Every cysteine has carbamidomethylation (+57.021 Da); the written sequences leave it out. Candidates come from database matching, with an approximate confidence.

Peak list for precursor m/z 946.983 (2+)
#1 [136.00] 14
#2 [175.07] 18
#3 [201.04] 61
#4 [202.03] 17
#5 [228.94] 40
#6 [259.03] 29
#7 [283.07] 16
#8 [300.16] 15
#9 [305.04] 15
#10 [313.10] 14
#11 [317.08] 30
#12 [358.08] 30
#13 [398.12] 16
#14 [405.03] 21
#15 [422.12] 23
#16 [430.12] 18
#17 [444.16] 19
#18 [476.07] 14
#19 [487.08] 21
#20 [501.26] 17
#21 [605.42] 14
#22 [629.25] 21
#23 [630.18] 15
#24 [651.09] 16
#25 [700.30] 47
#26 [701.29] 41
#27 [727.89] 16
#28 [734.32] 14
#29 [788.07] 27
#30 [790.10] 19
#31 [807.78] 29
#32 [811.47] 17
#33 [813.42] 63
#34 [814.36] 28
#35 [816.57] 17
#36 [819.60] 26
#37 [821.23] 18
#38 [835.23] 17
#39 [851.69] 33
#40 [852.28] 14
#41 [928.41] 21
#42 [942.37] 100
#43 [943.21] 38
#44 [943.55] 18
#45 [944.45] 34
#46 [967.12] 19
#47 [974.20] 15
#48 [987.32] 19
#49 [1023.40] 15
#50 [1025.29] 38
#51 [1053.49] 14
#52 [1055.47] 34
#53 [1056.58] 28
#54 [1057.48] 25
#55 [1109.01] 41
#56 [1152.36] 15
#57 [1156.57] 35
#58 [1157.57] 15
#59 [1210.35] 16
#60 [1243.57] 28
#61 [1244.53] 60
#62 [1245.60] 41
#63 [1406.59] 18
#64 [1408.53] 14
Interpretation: DLEEYSTLELAQALAAR (confidence 0.99)
Mods: none; Formula: C82H133N21O30; Calculated monoisotopic mass: 1891.9527 Da; Explained intensity: 45%; Bonds covered: 14 of 16; Protein: Uncharacterized protein (Tery_2244, Q112V1); Organism: Trichodesmium erythraeum; Observed mass: 1891.951 Da; Residues whose order the peaks leave open: D1-L2
Ions assigned: {"y9": 942.37, "y8": 813.42, "a2": 201.04, "y7": 700.30, "b2": 228.94, "y9 iso1": 943.21, "y11": 1156.57, "y10": 1055.47, "b3": 358.08, "y3": 317.08, "y8 iso1": 814.36, "y12": 1243.57, "y10 iso1": 1056.58, "y6": 629.25, "b4": 487.08, "y13": 1406.59, "y4": 430.12, "y1": 175.07, "b7-NH3": 821.23, "y5": 501.26, "y11 iso1": 1157.57, "y3-NH3": 300.16, "Y immonium": 136.00}

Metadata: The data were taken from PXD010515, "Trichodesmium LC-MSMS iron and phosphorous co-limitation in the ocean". Taxon: Trichodesmium erythraeum IMS101. The sample was digested using trypsin. Instrument: Orbitrap Fusion. Fragment masses are of low resolution, good to about 0.5 m/z.